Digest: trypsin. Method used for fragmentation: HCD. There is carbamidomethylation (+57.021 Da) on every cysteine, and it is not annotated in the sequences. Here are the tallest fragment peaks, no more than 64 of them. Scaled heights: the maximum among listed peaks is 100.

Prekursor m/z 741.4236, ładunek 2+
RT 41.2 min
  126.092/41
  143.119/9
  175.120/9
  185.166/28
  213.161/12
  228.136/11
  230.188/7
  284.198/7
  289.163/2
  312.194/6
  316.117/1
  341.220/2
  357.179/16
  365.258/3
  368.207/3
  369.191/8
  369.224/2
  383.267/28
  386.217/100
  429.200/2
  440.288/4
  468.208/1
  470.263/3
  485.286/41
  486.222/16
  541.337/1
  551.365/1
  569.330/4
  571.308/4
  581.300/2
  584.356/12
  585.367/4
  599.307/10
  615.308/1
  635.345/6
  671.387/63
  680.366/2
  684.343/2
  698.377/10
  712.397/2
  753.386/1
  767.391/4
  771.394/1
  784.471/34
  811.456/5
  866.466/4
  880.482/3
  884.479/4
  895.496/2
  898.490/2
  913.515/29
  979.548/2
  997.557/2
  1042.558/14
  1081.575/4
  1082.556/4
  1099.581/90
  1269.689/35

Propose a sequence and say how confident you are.
#1 VIK[Acetyl]GEEISVVPNR - 95%

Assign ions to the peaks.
{"Imm-K(ac)-NH3": 126.09, "Imm-K(ac)": 143.12, "y1": 175.12, "a2": 185.17, "b2": 213.16, "int. K[Acetyl]G": 228.14, "int. IK[Acetyl]": 284.20, "y2": 289.16, "int. GEE": 316.12, "int. IK[Acetyl]G": 341.22, "int. K[Acetyl]GE": 357.18, "b3-H2O": 365.26, "y3-H2O": 368.21, "y3-NH3": 369.19, "b3": 383.27, "y3": 386.22, "int. GEEI": 429.20, "b4": 440.29, "int. IK[Acetyl]GE": 470.26, "y4": 485.29, "int. K[Acetyl]GEE": 486.22, "a5": 541.34, "b5": 569.33, "y5": 584.36, "y11^2+": 635.35, "y6": 671.39, "b6-H2O": 680.37, "b6": 698.38, "y7": 784.47, "b7": 811.46, "b8-H2O": 880.48, "y8-H2O": 895.50, "b8": 898.49, "y8": 913.52, "b9-H2O": 979.55, "b9": 997.56, "y9": 1042.56, "y10-H2O": 1081.58, "y10-NH3": 1082.56, "y10": 1099.58, "y11": 1269.69}